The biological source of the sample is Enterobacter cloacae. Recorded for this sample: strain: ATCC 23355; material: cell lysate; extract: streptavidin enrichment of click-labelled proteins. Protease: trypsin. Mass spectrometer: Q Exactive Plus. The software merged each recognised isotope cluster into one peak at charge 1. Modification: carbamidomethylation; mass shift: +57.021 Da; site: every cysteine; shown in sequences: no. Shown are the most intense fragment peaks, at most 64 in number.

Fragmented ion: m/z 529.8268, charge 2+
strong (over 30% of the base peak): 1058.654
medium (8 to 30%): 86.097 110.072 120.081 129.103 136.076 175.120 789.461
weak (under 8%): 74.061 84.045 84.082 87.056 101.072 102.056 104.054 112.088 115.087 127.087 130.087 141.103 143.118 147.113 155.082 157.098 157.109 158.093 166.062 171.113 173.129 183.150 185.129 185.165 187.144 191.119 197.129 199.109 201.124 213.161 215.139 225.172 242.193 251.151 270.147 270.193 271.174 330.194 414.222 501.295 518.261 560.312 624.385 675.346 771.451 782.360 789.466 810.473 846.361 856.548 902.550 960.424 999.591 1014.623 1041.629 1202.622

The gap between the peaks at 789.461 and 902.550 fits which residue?
The interval measures 113.089 and matches leucine or isoleucine (L/I), residue mass 113.084.

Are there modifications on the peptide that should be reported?
Nope.

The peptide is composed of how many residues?
9 residues in total.

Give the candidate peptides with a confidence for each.
#1 RIPGVTFIR | confident, 99%

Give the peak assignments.
mz,ion
175.120,y1
789.461,y7
902.550,y8
270.193,b2
624.385,b6
771.451,b7
157.109,y1-18
158.093,y1-17
271.174,y2-17
1058.654,p
74.061,imm. T
86.097,imm. L/I
112.088,imm. R-17
120.081,imm. F